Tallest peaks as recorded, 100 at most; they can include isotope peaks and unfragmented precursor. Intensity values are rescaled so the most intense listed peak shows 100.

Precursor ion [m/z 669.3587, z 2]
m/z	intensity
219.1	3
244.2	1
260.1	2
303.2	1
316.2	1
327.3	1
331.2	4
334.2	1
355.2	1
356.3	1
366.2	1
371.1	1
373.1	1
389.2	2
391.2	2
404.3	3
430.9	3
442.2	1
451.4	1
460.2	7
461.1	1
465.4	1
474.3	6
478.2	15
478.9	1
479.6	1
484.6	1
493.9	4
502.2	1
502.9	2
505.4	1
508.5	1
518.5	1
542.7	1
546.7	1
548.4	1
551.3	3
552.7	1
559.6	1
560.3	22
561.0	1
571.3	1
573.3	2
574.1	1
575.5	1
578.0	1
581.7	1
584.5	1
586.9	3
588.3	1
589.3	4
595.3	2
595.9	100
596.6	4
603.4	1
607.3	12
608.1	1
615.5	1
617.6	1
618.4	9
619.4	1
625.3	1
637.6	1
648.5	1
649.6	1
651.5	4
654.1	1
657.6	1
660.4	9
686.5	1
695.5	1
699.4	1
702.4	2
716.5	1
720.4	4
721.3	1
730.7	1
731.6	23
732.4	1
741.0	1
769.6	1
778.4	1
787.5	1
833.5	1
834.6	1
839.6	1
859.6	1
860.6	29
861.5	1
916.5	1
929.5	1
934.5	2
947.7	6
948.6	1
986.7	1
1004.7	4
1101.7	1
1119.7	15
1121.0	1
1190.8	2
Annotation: 219.1 (y2 +AE) | 478.2 (y5 +SGD) | 607.3 (y6 +E) | 720.4 (y7 +I) | 934.5 (y9 +TI) | 404.3 (b1 +[TMTpro]-V) | 618.4 (b3 +TI) | 731.6 (b4 +I) | 860.6 (b5 +E) | 947.7 (b6 +S) | 1004.7 (b7 +G) | 1119.7 (b8 +D) | 460.2 (y5-H2O) | 589.3 (y6-H2O) | 660.4 (p-H2O++) | 461.1 (y5-H2O M+1) | 608.1 (y6 M+1) | 619.4 (b3 M+1) | 721.3 (y7 M+1) | 732.4 (b4 M+1) | 861.5 (b5 M+1) | 948.6 (b6 M+1)
Top hit: [TMTpro]-VTIIESGDAE, 0.99
Mods: a TMTpro tag on the N-terminus
Backbone bonds with an ion: 7 of 9
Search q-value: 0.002
Protein match: DNA-directed RNA polymerase subunit beta' (rpoC, A0A5P2BW31)
Position in protein: 1153-1162
Protein's organism: Streptomyces venezuelae
Precursor neutral mass: 1336.703 Da
Residues the ladder does not order: T2-I3, A9-E10

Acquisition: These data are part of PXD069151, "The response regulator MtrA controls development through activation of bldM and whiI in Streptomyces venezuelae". Taxon: Streptomyces venezuelae. Mycelium from 5-day agar colonies lysed (SDS, French press, boiling), methanol/chloroform precipitated, trypsin digested, TMT16plex (12 channels) labelled, pooled, high-pH reversed-phase fractionated, analysed on Orbitrap Eclipse with RTS. Proteins were subjected to digestion with trypsin. Fragmentation: CID; instrument: Orbitrap Eclipse. Fragment tolerance: 0.5 m/z.